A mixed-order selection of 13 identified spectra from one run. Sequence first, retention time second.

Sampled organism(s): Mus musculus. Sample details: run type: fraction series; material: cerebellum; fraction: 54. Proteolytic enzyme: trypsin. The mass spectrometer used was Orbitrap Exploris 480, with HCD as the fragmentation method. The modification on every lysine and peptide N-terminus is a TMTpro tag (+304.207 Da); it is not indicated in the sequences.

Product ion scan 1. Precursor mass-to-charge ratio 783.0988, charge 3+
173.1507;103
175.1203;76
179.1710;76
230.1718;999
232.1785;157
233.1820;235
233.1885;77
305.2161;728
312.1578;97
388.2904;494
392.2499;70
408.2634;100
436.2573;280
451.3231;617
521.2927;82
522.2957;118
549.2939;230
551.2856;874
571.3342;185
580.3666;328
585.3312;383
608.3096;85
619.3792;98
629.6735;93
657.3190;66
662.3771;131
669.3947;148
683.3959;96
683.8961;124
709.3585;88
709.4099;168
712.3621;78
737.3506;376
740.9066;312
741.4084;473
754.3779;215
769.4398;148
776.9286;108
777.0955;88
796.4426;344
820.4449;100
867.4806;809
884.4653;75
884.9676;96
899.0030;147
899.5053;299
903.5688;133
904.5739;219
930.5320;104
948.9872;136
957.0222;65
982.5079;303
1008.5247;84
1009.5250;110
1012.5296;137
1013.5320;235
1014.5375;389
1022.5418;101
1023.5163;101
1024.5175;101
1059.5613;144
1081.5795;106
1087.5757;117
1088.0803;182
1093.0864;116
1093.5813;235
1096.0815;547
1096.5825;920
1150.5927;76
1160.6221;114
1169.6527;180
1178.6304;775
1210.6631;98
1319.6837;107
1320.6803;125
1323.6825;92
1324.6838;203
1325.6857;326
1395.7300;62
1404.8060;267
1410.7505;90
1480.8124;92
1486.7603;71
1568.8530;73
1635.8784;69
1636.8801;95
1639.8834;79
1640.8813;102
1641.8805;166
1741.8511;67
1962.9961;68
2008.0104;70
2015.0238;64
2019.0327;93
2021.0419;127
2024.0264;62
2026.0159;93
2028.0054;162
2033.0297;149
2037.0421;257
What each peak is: 305.2161 intact tag | 312.1578 int PVD | 408.2634 a1 | 436.2573 b1 | 451.3231 y1 | 551.2856 b2 | 580.3666 y2 | 585.3312 b5++ | 608.3096 b3 | 619.3792 int GEK | 683.3959 b7++ | 683.8961 b7++ isotope | 709.3585 a4 | 709.4099 y3 | 737.3506 b4 | 740.9066 b8++ | 741.4084 b8++ isotope | 777.0955 parent-H2O+++ | 796.4426 y4 | 867.4806 y5 | 884.4653 b11++ | 884.9676 b11++ isotope | 899.0030 y11++ | 899.5053 y11++ isotope | 948.9872 b12++ | 982.5079 y6 | 1081.5795 y7 | 1160.6221 y8-H2O | 1169.6527 b5 | 1178.6304 y8 | 1480.8124 b8
Putative peptide: MDGEKPVDASEEK
Confidence: 99%
Close rivals: none found
Eluted at 63.9 min

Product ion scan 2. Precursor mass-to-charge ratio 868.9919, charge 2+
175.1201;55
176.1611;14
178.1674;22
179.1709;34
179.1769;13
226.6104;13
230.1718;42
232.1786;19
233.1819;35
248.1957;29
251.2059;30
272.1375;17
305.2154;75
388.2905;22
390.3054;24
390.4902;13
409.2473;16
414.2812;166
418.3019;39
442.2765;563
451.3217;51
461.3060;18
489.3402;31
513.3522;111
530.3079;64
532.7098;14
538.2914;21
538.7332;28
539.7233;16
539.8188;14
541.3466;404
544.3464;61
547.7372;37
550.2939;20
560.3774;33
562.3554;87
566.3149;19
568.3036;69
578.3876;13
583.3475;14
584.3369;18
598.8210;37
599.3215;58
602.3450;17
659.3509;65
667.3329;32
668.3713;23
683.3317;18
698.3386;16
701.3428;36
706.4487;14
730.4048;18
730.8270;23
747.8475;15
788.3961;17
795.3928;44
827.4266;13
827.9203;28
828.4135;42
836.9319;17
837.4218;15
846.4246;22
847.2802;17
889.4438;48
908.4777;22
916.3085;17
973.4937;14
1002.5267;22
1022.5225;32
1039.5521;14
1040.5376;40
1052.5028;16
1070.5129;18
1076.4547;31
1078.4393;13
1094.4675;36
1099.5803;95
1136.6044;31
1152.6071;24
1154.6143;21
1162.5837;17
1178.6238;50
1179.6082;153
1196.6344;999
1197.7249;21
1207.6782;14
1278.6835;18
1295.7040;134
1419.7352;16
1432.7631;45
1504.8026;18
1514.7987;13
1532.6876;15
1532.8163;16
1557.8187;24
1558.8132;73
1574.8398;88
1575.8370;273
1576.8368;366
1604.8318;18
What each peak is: 175.1201 y1 | 272.1375 y2-NH3 | 305.2154 intact tag | 409.2473 int PPLT | 414.2812 a1 | 442.2765 b1 | 513.3522 a2 | 530.3079 y4 | 538.2914 int PPLTE | 539.8188 b7++ | 541.3466 b2 | 550.2939 y9++ | 598.8210 y10++ | 659.3509 y5 | 667.3329 int PPLTEE | 668.3713 b9++ | 698.3386 int PLTEEQ | 788.3961 y6 | 889.4438 y7 | 1002.5267 y8 | 1099.5803 y9 | 1178.6238 y10-H2O | 1179.6082 y10-NH3 | 1196.6344 y10 | 1207.6782 b8 | 1278.6835 y11-NH3 | 1295.7040 y11
Putative peptide: HVPPLTEEQLNR
Confidence: 99%
Close rivals: none found
Eluted at 58.3 min

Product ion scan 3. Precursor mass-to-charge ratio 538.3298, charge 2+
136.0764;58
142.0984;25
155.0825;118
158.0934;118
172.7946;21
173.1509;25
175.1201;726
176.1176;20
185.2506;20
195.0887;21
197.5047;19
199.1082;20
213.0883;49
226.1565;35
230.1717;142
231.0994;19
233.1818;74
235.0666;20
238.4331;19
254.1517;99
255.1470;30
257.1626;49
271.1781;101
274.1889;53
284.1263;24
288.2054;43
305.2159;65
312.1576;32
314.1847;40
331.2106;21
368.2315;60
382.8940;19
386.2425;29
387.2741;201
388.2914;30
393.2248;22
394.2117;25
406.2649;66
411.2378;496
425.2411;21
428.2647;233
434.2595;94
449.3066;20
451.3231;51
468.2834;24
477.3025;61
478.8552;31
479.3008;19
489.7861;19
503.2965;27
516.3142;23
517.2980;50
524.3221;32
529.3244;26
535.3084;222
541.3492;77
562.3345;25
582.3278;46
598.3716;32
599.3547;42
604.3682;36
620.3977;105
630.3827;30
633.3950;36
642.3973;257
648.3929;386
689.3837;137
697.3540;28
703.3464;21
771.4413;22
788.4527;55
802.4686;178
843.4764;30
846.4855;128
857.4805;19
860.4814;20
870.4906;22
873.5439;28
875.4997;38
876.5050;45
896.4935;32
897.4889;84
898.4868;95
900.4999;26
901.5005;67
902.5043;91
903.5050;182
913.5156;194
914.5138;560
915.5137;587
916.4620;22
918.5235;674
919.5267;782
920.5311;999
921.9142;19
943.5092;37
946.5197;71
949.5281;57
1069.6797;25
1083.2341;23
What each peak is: 158.0934 y1-NH3 | 175.1201 y1 | 254.1517 int PGV | 257.1626 y2-NH3 | 271.1781 y5++ | 274.1889 y2 | 305.2159 intact tag | 314.1847 y3-NH3 | 331.2106 y3 | 406.2649 a1 | 411.2378 y4-NH3 | 428.2647 y4 | 434.2595 b1 | 517.2980 b2-H2O | 524.3221 y5-NH3 | 529.3244 parent-H2O++ | 535.3084 b2 | 541.3492 y5 | 620.3977 a3 | 630.3827 b3-H2O | 642.3973 y6 | 648.3929 b3 | 802.4686 b5
Putative peptide: ETLPGVR
Confidence: 99%
Close rivals: none found
Eluted at 49.9 min

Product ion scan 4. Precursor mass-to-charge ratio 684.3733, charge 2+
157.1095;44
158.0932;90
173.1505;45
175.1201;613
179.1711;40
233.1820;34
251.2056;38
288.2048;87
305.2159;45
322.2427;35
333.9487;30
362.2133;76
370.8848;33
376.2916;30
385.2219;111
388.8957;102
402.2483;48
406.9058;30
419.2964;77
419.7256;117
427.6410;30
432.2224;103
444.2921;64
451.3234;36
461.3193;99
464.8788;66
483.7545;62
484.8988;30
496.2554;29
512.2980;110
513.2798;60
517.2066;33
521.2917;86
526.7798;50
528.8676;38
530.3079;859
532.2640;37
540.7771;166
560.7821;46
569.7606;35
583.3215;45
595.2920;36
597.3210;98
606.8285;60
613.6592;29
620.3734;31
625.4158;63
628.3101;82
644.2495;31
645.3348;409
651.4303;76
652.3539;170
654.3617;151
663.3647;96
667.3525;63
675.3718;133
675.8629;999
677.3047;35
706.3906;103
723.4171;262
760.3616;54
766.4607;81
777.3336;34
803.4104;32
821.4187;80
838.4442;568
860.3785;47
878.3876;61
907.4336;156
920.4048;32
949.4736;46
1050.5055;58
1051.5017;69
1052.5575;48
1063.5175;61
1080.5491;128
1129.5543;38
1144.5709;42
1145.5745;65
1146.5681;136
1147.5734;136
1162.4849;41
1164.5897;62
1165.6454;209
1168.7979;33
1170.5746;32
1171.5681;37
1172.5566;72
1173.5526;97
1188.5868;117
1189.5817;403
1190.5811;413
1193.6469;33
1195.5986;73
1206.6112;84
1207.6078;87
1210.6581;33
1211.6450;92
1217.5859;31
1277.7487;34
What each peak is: 157.1095 y1-H2O | 158.0932 y1-NH3 | 175.1201 y1 | 288.2048 y2 | 305.2159 intact tag | 385.2219 y3-NH3 | 402.2483 y3 | 419.7256 b4++ | 461.3193 b1 | 483.7545 b5++ | 512.2980 y4-H2O | 513.2798 y4-NH3 | 530.3079 y4 | 532.2640 b6-NH3++ | 540.7771 b6++ | 597.3210 b7++ | 628.3101 y5-NH3 | 645.3348 y5 | 675.3718 parent-H2O++ | 675.8629 parent-NH3++ | 706.3906 b3-NH3 | 723.4171 b3 | 760.3616 y6 | 821.4187 b4-NH3 | 838.4442 b4 | 907.4336 y7 | 949.4736 b5-NH3 | 1052.5575 a6 | 1063.5175 b6-NH3 | 1080.5491 b6
Putative peptide: RFDDQNLR
Confidence: 99%
Close rivals: none found
Eluted at 31.8 min

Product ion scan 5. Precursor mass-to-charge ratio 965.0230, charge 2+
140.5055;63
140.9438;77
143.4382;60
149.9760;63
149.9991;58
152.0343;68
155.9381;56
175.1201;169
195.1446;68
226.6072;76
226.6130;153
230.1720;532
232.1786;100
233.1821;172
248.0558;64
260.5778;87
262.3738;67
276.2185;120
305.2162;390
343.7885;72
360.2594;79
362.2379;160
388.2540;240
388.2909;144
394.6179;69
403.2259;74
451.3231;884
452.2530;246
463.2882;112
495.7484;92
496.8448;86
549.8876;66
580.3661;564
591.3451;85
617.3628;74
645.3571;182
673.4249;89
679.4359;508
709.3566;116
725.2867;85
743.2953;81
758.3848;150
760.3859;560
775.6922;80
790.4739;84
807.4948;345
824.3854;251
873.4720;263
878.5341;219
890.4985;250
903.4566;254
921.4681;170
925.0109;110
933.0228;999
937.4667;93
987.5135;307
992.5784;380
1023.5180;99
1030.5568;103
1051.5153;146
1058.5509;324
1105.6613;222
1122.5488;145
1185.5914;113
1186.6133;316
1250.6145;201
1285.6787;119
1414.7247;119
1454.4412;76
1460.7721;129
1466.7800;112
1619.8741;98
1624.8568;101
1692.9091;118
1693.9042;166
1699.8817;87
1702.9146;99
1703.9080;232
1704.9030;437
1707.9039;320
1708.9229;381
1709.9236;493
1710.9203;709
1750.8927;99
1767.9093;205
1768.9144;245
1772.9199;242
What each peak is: 305.2162 intact tag | 451.3231 y1 | 452.2530 b1 | 580.3661 y2 | 645.3571 b3-CH4SO | 679.4359 y3 | 709.3566 b3 | 760.3859 b4-CH4SO | 790.4739 y4-NH3 | 807.4948 y4 | 824.3854 b4 | 873.4720 b5-CH4SO | 878.5341 y5 | 933.0228 parent-CH4SO++ | 937.4667 b5 | 987.5135 b6-CH4SO | 992.5784 y6 | 1023.5180 a6 | 1051.5153 b6 | 1058.5509 b7-CH4SO | 1105.6613 y7 | 1122.5488 b7 | 1186.6133 b8-CH4SO | 1250.6145 b8 | 1285.6787 b9-CH4SO | 1414.7247 b10-CH4SO | 1460.7721 y10-NH3
Putative peptide: M[Oxidation]QEDLNAQVEK
Confidence: 99%
Close rivals: none found
Eluted at 80.5 min

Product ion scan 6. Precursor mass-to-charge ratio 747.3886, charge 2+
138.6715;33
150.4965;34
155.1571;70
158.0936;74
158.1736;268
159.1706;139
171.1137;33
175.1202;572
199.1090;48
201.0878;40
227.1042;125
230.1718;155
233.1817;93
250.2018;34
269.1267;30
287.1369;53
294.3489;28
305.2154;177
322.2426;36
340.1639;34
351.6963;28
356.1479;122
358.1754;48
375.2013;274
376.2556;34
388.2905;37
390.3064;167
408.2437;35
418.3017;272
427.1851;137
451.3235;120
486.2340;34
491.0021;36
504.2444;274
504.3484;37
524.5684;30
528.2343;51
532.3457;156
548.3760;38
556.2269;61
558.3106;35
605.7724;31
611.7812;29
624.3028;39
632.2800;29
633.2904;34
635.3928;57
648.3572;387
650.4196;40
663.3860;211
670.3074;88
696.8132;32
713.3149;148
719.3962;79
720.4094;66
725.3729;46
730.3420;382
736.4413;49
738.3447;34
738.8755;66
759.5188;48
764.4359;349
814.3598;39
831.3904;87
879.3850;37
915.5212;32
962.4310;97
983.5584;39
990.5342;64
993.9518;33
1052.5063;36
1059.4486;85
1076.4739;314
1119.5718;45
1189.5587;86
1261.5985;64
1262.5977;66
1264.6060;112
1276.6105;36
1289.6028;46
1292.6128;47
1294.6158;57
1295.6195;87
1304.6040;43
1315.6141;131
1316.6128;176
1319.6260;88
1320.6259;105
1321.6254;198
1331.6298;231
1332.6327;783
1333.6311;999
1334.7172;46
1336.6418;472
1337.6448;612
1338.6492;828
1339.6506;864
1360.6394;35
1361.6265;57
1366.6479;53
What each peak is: 158.0936 y1-NH3 | 175.1202 y1 | 287.1369 y2-NH3 | 305.2154 intact tag | 356.1479 int PEE | 358.1754 y3-NH3 | 375.2013 y3 | 390.3064 a1 | 418.3017 b1 | 427.1851 int PEEA | 486.2340 y4-H2O | 504.2444 y4 | 504.3484 a2 | 532.3457 b2 | 556.2269 int PEEAE | 633.2904 y5 | 635.3928 a3 | 663.3860 b3 | 713.3149 y6-NH3 | 730.3420 y6 | 736.4413 a4 | 738.8755 parent-NH3++ | 764.4359 b4 | 814.3598 y7-NH3 | 831.3904 y7 | 962.4310 y8 | 990.5342 b6 | 1059.4486 y9-NH3 | 1076.4739 y9 | 1119.5718 b7
Putative peptide: LNMTPEEAER
Confidence: 99%
Close rivals: none found
Eluted at 62.4 min

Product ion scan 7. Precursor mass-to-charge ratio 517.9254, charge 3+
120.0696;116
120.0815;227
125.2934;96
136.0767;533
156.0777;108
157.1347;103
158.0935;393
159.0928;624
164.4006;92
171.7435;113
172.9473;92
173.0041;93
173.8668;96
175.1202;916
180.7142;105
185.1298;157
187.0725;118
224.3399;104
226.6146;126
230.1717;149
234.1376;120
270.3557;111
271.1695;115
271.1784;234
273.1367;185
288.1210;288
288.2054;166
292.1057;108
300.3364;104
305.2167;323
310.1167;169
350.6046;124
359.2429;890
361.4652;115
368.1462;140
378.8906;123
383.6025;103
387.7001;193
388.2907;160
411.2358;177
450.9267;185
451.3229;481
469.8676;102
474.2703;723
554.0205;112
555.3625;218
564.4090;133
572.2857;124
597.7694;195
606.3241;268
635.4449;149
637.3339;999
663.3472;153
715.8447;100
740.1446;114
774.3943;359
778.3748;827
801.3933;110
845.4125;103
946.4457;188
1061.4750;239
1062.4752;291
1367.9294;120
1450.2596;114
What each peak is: 136.0767 immonium Y | 157.1347 int AL-CO | 158.0935 y1-NH3 | 159.0928 immonium W | 175.1202 y1 | 185.1298 int AL | 187.0725 int DA | 271.1784 y2-NH3 | 288.2054 y2 | 305.2167 intact tag | 310.1167 int GDH | 359.2429 y3 | 387.7001 y6++ | 474.2703 y4 | 606.3241 b2 | 637.3339 y5 | 663.3472 b3 | 774.3943 y6 | 778.3748 b4 | 946.4457 y8 | 1061.4750 y9 | 1062.4752 y9 isotope
Putative peptide: WDGDHYDALR
Confidence: 99%
Close rivals: none found
Eluted at 63.1 min

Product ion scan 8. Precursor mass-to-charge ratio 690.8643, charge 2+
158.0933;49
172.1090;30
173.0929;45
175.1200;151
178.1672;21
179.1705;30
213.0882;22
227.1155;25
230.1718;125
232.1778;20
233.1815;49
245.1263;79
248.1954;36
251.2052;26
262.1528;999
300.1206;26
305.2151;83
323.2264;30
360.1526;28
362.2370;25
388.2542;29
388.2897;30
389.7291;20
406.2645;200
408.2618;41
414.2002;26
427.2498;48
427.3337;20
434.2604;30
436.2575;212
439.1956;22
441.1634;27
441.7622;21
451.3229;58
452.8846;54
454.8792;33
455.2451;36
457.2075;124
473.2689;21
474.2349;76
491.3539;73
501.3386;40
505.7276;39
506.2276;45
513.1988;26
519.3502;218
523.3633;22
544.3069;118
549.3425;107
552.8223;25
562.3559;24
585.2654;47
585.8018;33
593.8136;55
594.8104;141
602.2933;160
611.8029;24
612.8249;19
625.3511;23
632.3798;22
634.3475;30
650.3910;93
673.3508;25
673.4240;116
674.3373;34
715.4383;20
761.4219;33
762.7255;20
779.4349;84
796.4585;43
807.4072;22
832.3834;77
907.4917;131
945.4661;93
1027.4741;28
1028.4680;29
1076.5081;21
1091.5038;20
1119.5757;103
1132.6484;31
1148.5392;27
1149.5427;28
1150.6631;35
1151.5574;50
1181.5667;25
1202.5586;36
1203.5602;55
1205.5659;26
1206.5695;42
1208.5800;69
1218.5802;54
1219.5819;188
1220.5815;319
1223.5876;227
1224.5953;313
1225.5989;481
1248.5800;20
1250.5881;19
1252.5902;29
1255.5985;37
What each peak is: 158.0933 y1-NH3 | 175.1200 y1 | 245.1263 y2-NH3 | 262.1528 y2 | 300.1206 int PDS | 305.2151 intact tag | 360.1526 y3-NH3 | 408.2618 a1 | 436.2575 b1 | 457.2075 y4-NH3 | 474.2349 y4 | 549.3425 b2 | 585.2654 y5-NH3 | 602.2933 y5 | 632.3798 b3-H2O | 650.3910 b3 | 761.4219 b4-H2O | 779.4349 b4 | 832.3834 y7 | 907.4917 b5 | 945.4661 y8 | 1119.5757 b7
Putative peptide: MITEQPDSR
Confidence: 99%
Close rivals: none found
Eluted at 43.4 min

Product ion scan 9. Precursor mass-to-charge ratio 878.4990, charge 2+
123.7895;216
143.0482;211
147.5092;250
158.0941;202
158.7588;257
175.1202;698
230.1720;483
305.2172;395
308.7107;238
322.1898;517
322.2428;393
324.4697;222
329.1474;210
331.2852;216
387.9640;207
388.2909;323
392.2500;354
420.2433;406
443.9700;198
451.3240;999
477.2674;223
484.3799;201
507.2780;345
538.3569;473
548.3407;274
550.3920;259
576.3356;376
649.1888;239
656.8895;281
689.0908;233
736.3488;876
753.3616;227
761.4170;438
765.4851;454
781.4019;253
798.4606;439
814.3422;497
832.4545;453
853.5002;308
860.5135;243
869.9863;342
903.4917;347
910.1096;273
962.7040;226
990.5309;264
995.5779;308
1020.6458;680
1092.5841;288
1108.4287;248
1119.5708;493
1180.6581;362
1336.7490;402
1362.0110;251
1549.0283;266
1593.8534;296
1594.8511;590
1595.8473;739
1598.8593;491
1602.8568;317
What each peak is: 305.2172 intact tag | 392.2500 a1 | 420.2433 b1 | 451.3240 y1 | 477.2674 b2 | 538.3569 y2 | 548.3407 a3 | 576.3356 b3 | 761.4170 b5 | 832.4545 b6 | 853.5002 y5 | 869.9863 parent-NH3++ | 903.4917 b7 | 990.5309 b8 | 995.5779 y7 | 1119.5708 b9 | 1180.6581 y9 | 1336.7490 y11
Putative peptide: DGVGQAASEVSK
Confidence: 99%
Close rivals: none found
Eluted at 61.5 min

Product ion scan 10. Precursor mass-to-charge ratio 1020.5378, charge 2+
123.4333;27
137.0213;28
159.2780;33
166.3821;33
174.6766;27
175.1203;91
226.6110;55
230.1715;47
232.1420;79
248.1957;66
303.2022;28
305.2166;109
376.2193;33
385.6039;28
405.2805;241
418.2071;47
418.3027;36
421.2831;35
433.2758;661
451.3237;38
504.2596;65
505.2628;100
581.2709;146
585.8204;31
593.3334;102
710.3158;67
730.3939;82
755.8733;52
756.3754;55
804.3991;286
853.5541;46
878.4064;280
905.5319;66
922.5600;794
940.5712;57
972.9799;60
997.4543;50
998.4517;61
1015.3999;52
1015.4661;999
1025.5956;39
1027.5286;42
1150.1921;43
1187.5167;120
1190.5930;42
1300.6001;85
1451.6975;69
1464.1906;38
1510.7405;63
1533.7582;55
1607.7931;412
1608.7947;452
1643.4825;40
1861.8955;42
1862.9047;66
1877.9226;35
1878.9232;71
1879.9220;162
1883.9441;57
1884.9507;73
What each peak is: 175.1203 y1 | 232.1420 y2 | 305.2166 intact tag | 405.2805 a1 | 418.2071 y4 | 421.2831 int PPLL | 433.2758 b1 | 581.2709 y5 | 593.3334 int PPLLGD | 710.3158 y6 | 755.8733 y14++ | 756.3754 y14++ isotope | 804.3991 y15++ | 853.5541 b5 | 878.4064 y8 | 997.4543 y9-H2O | 998.4517 y9-H2O isotope | 1015.4661 y9 | 1025.5956 b7 | 1187.5167 y11 | 1300.6001 y12 | 1510.7405 y14 | 1607.7931 y15 | 1608.7947 y15 isotope
Putative peptide: QPPLLGDHPAEYGEGR
Confidence: 99%
Close rivals: none found
Eluted at 66.1 min

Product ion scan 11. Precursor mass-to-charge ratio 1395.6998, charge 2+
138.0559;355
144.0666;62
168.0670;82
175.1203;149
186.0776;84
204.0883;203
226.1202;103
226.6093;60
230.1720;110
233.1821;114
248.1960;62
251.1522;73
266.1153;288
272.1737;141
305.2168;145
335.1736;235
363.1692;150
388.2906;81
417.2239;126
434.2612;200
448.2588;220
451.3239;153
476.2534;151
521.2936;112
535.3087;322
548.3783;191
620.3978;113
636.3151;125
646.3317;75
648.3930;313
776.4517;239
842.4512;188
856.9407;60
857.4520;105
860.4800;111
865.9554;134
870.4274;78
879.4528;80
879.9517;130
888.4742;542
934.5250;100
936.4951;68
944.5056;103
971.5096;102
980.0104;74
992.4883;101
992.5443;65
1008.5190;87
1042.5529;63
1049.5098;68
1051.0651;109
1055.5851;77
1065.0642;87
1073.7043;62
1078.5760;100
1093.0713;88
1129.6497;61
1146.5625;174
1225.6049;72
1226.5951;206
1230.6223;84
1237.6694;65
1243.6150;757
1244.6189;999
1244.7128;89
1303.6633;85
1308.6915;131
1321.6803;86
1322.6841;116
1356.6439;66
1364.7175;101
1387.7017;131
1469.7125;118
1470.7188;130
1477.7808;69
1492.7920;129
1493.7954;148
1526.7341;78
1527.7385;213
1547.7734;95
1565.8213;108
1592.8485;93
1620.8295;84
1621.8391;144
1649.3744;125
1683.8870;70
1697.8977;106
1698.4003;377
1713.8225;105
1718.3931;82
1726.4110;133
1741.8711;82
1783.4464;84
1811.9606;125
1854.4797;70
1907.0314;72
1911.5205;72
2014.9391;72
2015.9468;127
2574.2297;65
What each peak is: 175.1203 y1 | 272.1737 y2 | 305.2168 intact tag | 434.2612 b1 | 535.3087 b2 | 620.3978 a3 | 636.3151 y5 | 648.3930 b3 | 776.4517 b4 | 934.5250 b6 | 992.4883 y9 | 1049.5098 y10 | 1078.5760 b8 | 1146.5625 y11 | 1225.6049 y12-H2O | 1226.5951 y12-NH3 | 1243.6150 y12 | 1244.6189 y12 isotope | 1303.6633 b10-H2O | 1321.6803 b10 | 1322.6841 b10 isotope | 1469.7125 y14 | 1470.7188 y14 isotope | 1526.7341 y15 | 1547.7734 b12 | 1741.8711 b14 | 2014.9391 y20 | 2015.9468 y20 isotope
Putative peptide: ETIQGTGSWGPEPPGPGTTYSNPR
Confidence: 99%
Close rivals: none found
Eluted at 89.2 min

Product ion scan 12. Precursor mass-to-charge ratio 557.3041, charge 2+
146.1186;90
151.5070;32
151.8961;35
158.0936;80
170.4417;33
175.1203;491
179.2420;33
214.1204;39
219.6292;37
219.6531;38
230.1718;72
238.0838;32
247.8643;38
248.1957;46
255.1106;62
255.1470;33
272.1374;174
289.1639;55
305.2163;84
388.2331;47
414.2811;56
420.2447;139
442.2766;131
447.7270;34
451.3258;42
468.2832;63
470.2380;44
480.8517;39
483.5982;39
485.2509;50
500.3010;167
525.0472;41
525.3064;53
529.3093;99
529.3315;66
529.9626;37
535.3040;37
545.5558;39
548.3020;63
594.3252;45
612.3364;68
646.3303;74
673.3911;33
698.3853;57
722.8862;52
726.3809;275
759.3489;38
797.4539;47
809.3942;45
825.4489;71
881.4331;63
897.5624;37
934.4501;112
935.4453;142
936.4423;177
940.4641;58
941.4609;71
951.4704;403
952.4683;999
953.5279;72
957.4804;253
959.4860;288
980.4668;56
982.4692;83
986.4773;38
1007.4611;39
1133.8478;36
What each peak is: 158.0936 y1-NH3 | 175.1203 y1 | 272.1374 y2-NH3 | 289.1639 y2 | 305.2163 intact tag | 388.2331 y3 | 468.2832 b1 | 485.2509 y4-NH3 | 525.3064 b2 | 548.3020 parent-H2O++ | 594.3252 b3-H2O | 612.3364 b3 | 646.3303 y6 | 698.3853 a4 | 726.3809 b4 | 797.4539 a5 | 825.4489 b5
Putative peptide: YGSNVNR
Confidence: 99%
Close rivals: none found
Eluted at 15.9 min

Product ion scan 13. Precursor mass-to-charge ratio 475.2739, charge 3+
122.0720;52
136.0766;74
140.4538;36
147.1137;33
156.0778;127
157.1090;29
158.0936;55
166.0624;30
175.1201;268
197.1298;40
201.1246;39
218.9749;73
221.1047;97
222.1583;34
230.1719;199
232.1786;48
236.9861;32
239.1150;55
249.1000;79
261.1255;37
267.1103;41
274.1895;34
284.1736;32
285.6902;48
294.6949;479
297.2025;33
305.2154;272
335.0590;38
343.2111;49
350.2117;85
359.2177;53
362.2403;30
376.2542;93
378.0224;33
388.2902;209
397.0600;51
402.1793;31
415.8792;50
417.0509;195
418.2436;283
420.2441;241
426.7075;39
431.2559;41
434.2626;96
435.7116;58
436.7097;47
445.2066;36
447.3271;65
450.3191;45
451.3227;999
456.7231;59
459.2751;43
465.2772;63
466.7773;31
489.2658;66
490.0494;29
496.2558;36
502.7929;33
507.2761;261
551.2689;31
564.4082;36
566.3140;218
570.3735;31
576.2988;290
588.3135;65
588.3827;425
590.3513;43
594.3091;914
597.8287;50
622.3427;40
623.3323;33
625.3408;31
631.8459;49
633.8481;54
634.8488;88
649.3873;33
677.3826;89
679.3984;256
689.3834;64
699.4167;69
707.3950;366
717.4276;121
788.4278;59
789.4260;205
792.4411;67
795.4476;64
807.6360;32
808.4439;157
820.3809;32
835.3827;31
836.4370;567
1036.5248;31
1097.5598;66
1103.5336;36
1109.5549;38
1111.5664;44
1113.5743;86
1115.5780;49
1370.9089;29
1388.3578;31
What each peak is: 201.1246 int SL | 239.1150 int EH-CO | 249.1000 int EH-H2O | 267.1103 int EH | 294.6949 y2++ | 305.2154 intact tag | 350.2117 y3-H2O++ | 359.2177 y3++ | 420.2441 b1 | 451.3227 y1 | 459.2751 y5++ | 489.2658 b2-H2O | 502.7929 y6++ | 507.2761 b2 | 566.3140 a3 | 570.3735 y2-H2O | 576.2988 b3-H2O | 588.3827 y2 | 594.3091 b3 | 679.3984 a4 | 689.3834 b4-H2O | 699.4167 y3-H2O | 707.3950 b4 | 717.4276 y3 | 808.4439 a5 | 836.4370 b5
Putative peptide: DSSLEHK
Confidence: 90%
Close rivals: none found
Eluted at 28.9 min